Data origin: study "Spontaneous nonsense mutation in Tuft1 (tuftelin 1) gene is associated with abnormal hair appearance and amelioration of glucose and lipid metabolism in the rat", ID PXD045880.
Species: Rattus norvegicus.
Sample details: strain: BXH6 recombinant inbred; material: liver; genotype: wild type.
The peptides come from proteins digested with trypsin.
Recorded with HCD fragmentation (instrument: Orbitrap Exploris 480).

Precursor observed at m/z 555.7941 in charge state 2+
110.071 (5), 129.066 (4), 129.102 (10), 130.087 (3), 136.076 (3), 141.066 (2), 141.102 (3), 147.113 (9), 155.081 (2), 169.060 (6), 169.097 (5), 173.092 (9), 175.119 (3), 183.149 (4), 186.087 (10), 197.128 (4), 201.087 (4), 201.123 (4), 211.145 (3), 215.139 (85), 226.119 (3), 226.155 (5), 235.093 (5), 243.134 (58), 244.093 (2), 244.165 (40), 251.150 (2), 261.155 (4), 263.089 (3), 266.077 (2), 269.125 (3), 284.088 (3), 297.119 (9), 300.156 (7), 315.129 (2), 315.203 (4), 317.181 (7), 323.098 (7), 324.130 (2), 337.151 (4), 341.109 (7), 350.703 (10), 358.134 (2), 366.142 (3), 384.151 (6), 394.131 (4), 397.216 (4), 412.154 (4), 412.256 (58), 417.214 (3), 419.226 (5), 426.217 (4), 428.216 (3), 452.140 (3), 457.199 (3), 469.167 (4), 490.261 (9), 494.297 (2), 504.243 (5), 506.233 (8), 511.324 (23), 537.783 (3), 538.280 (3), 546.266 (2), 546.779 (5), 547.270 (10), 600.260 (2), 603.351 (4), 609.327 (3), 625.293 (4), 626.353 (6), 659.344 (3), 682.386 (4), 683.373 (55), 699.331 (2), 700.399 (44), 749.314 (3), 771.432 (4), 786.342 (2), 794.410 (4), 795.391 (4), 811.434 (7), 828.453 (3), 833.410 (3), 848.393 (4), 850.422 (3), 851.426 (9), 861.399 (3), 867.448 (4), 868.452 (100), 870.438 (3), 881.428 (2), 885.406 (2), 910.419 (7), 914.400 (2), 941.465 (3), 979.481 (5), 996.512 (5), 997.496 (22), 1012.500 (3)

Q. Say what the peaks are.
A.
- y1, 147.11
- y2, 244.17
- y3, 315.20
- y4, 412.26
- y5, 511.32
- y6, 626.35
- y7, 683.37
- y8, 811.43
- y9, 868.45
- y10, 997.50
- b2, 243.13
- b3, 300.16
- b4, 428.22
- b6, 600.26
- b7, 699.33
- y1-H2O, 129.10
- y1-NH3, 130.09
- y2-H2O, 226.16
- y5-NH3, 494.30
- y6-NH3, 609.33
- y8-NH3, 794.41
- y8-H2O^2, 397.22
- y9-NH3, 851.43
- y9-NH3^2, 426.22
- y10-H2O, 979.48
- a2, 215.14
- PA-CO internal, 141.10
- PA internal, 169.10
- GQ internal, 186.09
- VP internal, 197.13
- EGQ-H2O internal, 297.12
- EGQ internal, 315.13
- GQGD internal, 358.13

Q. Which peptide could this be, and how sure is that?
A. LEGQGDVPAPK, probability 0.99

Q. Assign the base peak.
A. Ion y9 is the peak at m/z 868.452: the last 9 residues (GQGDVPAPK), charge 1+.